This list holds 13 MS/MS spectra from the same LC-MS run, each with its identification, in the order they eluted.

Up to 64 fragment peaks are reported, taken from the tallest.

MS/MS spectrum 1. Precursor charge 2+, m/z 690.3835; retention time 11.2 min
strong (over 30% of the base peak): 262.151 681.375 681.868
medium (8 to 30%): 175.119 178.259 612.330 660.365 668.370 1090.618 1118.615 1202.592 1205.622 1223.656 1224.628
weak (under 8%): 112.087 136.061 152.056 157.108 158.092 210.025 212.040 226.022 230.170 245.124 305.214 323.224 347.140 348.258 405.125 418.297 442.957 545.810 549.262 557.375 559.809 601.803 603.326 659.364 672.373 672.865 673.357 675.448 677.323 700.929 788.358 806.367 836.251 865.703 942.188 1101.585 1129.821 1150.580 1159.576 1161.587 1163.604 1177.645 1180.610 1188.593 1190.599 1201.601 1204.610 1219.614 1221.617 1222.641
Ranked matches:
  [TMTpro]-LREQGTESR [0.98]
What each peak is:
R-NH3 immonium: 112.087
y1-H2O+: 157.108
y1-NH3+: 158.092
y1+: 175.119
y2-NH3+: 245.124
y2+: 262.151
cleaved tag: 305.214
b1+: 418.297
y5+: 549.262
b2-NH3+: 557.375
b7++: 559.809
b8++: 603.326
a3+: 675.448
y6+: 677.323
p-H2O++: 681.375
p-NH3++: 681.868
y7-H2O+: 788.358
y7+: 806.367
a7+: 1090.618
b7-NH3+: 1101.585
b7+: 1118.615

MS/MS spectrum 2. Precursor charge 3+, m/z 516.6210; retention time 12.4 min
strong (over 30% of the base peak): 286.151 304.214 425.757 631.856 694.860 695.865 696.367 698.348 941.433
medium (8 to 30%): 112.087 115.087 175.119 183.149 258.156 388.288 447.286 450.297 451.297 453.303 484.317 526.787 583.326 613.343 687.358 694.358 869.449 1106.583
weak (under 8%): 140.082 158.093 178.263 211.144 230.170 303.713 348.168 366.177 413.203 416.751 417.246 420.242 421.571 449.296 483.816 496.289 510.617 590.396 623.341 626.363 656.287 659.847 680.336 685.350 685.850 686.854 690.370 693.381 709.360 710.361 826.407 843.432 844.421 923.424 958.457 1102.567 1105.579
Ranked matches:
  [Acetyl]-SRPLSDQDK[TMTpro]R [0.99]
What each peak is:
R-NH3 immonium: 112.087
y1-NH3+: 158.093
y1+: 175.119
int. PL-CO: 183.149
int. PL: 211.144
a2+: 258.156
b2+: 286.151
y2++: 304.214
b3-NH3+: 366.177
int. PLSD: 413.203
y4-H2O++: 416.751
y4-NH3++: 417.246
y8+++: 421.571
y4++: 425.757
b4+: 496.289
p-H2O+++: 510.617
y6++: 526.787
b5+: 583.326
y2-NH3+: 590.396
y8-NH3++: 623.341
y8++: 631.856
int. PLSDQD: 656.287
b6-H2O+: 680.336
b6+: 698.348
b7+: 826.407
b8-H2O+: 923.424
b8+: 941.433

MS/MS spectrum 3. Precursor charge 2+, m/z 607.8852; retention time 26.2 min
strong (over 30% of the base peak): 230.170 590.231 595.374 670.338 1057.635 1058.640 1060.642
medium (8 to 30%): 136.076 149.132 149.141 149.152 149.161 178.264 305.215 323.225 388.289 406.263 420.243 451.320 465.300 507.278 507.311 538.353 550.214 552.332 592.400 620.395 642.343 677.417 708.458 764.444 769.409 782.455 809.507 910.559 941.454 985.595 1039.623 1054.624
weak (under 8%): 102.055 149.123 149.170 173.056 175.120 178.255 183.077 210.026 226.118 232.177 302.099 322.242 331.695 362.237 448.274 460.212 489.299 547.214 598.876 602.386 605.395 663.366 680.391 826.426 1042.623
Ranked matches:
  [TMTpro]-TTIVIAHR [0.90]
What each peak is:
y1+: 175.120
cleaved tag: 305.215
b1+: 406.263
b2-H2O+: 489.299
b2+: 507.311
a3+: 592.400
y5+: 595.374
p-H2O++: 598.876
b3-H2O+: 602.386
b3+: 620.395
y6+: 708.458
y7+: 809.507

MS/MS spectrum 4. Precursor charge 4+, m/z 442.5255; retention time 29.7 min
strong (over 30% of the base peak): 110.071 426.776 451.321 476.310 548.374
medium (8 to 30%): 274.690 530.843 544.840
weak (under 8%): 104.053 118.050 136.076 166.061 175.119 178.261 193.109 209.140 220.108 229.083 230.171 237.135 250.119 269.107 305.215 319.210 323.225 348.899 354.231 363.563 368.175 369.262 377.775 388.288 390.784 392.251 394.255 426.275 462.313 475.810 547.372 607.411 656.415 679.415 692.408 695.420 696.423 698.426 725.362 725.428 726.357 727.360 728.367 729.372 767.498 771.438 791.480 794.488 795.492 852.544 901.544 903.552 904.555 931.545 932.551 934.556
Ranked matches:
  [TMTpro]-K[TMTpro]DVHMPK[TMTpro] [0.99]
What each peak is:
M immonium: 104.053
H immonium: 110.071
int. VH-CO: 209.140
int. VH: 237.135
int. HM: 269.107
y2++: 274.690
cleaved tag: 305.215
b4+++: 363.563
int. VHM: 368.175
b1++: 369.262
b2++: 426.776
y1+: 451.321
b3++: 476.310
b4++: 544.840
y2+: 548.374
y3+: 679.415
b2+: 852.544

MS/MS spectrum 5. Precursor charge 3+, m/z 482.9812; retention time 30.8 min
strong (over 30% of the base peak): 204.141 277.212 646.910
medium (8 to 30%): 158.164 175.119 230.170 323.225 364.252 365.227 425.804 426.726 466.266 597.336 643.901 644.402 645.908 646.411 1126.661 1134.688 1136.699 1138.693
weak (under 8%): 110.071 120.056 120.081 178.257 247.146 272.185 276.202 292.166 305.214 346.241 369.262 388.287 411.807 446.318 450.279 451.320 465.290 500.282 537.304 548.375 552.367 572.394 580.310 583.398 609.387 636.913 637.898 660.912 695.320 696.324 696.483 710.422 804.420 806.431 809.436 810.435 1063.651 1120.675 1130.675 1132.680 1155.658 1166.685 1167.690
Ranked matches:
  [TMTpro]-K[TMTpro]LPPVER [0.90]
What each peak is:
y1+: 175.119
cleaved tag: 305.214
b1++: 369.262
b2++: 425.804
y4+: 500.282
b5++: 572.394
y5-NH3+: 580.310
y5+: 597.336
b6++: 636.913
y6+: 710.422

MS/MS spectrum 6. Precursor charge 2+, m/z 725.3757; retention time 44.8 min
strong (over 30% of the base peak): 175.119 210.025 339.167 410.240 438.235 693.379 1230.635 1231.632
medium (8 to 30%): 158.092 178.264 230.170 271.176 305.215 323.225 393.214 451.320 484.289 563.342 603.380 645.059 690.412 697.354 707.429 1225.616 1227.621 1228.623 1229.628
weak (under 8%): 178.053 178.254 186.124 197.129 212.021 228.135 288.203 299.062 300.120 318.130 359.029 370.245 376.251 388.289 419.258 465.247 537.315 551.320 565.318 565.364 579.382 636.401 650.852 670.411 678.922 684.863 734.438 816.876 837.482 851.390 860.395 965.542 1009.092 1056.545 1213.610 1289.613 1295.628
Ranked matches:
  [TMTpro]-NAISFQM[Oxidation]YR [0.90]
What each peak is:
y1-NH3+: 158.092
y1+: 175.119
cleaved tag: 305.215
b1+: 419.258
b3+: 603.380
b4+: 690.412
p-CH4SO++: 693.379
b5+: 837.482
b6+: 965.542

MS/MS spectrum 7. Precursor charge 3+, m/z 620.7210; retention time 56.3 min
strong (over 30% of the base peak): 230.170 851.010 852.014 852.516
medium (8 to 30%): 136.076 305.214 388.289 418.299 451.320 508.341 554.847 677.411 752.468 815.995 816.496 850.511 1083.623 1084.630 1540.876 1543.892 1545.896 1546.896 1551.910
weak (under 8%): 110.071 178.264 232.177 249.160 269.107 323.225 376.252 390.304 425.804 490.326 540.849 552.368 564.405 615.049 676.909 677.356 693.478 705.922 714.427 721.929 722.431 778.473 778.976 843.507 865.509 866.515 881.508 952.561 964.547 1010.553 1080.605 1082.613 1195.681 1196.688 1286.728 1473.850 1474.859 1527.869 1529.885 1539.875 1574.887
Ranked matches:
  [TMTpro]-LK[TMTpro]EEMLGK[TMTpro] [0.99]
What each peak is:
cleaved tag: 305.214
a1+: 390.304
b1+: 418.299
b2++: 425.804
y1+: 451.320
b3++: 490.326
y2+: 508.341
b4++: 554.847
p-NH3+++: 615.049
b6++: 676.909
y7++: 721.929
y7++ isotope: 722.431
y4+: 752.468
y5+: 881.508
y6+: 1010.553

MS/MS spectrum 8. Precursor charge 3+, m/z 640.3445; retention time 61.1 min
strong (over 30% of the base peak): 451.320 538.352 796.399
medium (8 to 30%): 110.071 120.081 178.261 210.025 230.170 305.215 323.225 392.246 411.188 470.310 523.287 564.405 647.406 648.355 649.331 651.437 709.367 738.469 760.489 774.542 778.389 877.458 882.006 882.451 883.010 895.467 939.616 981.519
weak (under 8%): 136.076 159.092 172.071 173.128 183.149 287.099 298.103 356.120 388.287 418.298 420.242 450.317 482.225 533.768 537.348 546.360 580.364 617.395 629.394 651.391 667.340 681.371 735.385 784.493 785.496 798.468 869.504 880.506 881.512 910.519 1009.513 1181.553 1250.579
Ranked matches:
  [TMTpro]-SMWSVNGDSISK[TMTpro] [0.99]
What each peak is:
W immonium: 159.092
int. NG: 172.071
int. NGD: 287.099
cleaved tag: 305.215
b1+: 392.246
y1+: 451.320
b2+: 523.287
y2+: 538.352
y3+: 651.437
a3+: 681.371
b3+: 709.367
y4+: 738.469
b4-H2O+: 778.389
b4+: 796.399
b5-H2O+: 877.458
b5+: 895.467
y6+: 910.519
a6+: 981.519
b6+: 1009.513
b8+: 1181.553
b9-H2O+: 1250.579

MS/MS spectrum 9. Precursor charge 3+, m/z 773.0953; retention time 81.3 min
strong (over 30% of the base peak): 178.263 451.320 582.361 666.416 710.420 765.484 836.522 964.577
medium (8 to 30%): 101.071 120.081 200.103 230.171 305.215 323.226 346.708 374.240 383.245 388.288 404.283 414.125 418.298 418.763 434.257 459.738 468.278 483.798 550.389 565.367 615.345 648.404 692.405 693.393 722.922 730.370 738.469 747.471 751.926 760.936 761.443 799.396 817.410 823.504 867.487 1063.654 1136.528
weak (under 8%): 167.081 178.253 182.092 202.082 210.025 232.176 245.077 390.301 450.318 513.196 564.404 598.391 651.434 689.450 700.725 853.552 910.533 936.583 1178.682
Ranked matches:
  [TMTpro]-IFTVAQVDDNSIQMK[TMTpro] [0.99]
What each peak is:
Q immonium: 101.071
F immonium: 120.081
int. AQ: 200.103
int. NS: 202.082
cleaved tag: 305.215
a1+: 390.301
b1+: 418.298
y1+: 451.320
b2+: 565.367
y2+: 582.361
b3-H2O+: 648.404
b3+: 666.416
y3-H2O+: 692.405
y3-NH3+: 693.393
y3+: 710.420
b4-H2O+: 747.471
b4+: 765.484
y4+: 823.504
b5+: 836.522
y5+: 910.533
a6+: 936.583
b6+: 964.577
b7+: 1063.654
b8+: 1178.682

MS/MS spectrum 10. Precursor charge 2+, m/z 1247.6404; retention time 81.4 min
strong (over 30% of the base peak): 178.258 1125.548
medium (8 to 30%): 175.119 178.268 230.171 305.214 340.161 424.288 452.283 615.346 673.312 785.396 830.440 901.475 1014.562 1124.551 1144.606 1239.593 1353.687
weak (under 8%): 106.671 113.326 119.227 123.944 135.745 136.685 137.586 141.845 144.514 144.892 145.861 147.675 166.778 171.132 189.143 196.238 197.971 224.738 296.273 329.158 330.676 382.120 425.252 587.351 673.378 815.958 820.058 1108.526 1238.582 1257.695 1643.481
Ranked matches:
  [TMTpro]-FYSQAIELNPGNAIYYGNR [0.99]
What each peak is:
y1+: 175.119
cleaved tag: 305.214
y3-NH3+: 329.158
int. PGNA: 340.161
a1+: 424.288
b1+: 452.283
a2+: 587.351
b2+: 615.346
y6+: 785.396
b4+: 830.440
b5+: 901.475
b6+: 1014.562
y10+: 1124.551
y11+: 1238.582
y11+ isotope: 1239.593

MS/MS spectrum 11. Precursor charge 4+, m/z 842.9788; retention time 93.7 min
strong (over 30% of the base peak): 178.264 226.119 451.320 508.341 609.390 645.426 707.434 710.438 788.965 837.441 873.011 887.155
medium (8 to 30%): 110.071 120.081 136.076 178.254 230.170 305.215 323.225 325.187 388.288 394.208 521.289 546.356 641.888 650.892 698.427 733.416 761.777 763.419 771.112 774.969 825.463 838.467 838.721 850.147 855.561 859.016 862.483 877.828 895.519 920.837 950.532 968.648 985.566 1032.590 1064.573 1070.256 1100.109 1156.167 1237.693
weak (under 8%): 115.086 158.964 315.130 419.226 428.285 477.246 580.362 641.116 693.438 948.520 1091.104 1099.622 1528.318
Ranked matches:
  [TMTpro]-TDAISEEK[TMTpro]LREIFGLYGQTTGK[TMTpro] [0.90]
What each peak is:
F immonium: 120.081
Y immonium: 136.076
cleaved tag: 305.215
y1+: 451.320
y2+: 508.341
b2+: 521.289
y3+: 609.390
y4+: 710.438
b14+++: 733.416
b15+++: 771.112
b16+++: 825.463
p-H2O++++: 838.467
p-NH3++++: 838.721
b18+++: 887.155
y6+: 895.519
b19+++: 920.837
b14-NH3++: 1091.104
b14++: 1099.622
b15++: 1156.167
b16++: 1237.693

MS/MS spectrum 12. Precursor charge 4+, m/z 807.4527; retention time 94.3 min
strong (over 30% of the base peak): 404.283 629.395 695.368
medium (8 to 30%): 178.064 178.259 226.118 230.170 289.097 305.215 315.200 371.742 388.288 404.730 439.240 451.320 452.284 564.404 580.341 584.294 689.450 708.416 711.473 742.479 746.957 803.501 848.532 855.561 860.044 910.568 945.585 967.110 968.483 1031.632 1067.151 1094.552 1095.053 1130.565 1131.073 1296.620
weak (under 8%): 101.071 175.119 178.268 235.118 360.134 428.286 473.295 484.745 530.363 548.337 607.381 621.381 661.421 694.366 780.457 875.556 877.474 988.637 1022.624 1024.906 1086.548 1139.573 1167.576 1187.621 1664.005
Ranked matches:
  [TMTpro]-VPQLLIAPFK[TMTpro]EEDEWDSPHIVR [0.90]
What each peak is:
Q immonium: 101.071
y1+: 175.119
cleaved tag: 305.215
b1+: 404.283
y5+: 621.381
b3+: 629.395
y6+: 708.416
b4+: 742.479
b5+: 855.561
y15++: 1094.552

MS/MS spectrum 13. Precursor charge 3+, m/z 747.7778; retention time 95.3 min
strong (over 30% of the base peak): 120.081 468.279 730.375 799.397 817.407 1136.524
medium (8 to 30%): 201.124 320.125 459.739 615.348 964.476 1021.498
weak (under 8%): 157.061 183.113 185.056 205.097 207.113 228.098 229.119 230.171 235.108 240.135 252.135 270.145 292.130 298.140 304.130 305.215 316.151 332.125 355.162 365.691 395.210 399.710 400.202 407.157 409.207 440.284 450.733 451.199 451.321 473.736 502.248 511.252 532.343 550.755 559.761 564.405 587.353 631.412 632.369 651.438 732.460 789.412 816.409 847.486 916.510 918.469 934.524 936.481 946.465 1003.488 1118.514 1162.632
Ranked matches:
  [TMTpro]-INVTDSLDLTTLSIK[TMTpro] [0.90]
What each peak is:
cleaved tag: 305.215
y1+: 451.321
b2+: 532.343
y2+: 564.405
b3+: 631.412
y3+: 651.438
b4+: 732.460
b5+: 847.486
b6-H2O+: 916.510
b6+: 934.524
b8+: 1162.632

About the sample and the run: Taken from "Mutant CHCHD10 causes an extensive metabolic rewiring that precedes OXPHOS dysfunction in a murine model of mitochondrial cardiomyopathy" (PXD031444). Organism(s): Mus musculus. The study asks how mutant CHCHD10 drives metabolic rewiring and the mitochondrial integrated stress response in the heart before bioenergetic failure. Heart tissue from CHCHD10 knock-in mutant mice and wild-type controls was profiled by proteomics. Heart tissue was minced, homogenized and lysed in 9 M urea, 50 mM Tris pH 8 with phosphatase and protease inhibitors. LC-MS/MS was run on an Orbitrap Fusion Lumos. Conditions of this sample: material: heart. Peptides were generated by digestion with trypsin. Run on Orbitrap Fusion Lumos, fragmented with HCD.